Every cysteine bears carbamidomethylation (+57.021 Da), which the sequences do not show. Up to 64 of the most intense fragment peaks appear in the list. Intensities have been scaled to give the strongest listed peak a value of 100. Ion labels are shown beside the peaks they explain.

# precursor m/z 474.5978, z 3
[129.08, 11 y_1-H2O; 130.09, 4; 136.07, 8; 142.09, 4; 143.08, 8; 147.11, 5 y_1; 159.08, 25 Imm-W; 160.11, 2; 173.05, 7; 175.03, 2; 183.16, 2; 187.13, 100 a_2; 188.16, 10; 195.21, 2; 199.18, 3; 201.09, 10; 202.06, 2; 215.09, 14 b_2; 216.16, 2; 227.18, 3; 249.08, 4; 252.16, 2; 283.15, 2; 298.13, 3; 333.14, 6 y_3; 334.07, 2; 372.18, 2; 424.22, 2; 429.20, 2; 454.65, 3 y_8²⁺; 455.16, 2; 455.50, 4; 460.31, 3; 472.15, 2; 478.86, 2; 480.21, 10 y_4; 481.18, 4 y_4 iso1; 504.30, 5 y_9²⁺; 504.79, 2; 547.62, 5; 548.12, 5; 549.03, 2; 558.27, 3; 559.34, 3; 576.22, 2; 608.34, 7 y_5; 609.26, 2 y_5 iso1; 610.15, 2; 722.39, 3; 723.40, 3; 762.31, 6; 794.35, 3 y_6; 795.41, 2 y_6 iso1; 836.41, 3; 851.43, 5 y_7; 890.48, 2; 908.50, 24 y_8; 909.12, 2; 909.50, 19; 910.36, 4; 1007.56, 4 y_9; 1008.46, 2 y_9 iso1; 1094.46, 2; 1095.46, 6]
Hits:
1. TLLSVGGWKFGEK - 99%
Mass error: +0.1 ppm
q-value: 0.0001
Neutral mass: 1420.772 Da
Order taken from the database: T1-L2, L3-S4, G11-E12

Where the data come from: Species: Mus musculus. Protease for the digest: trypsin. Fragment masses are of low resolution, good to about 0.5 m/z.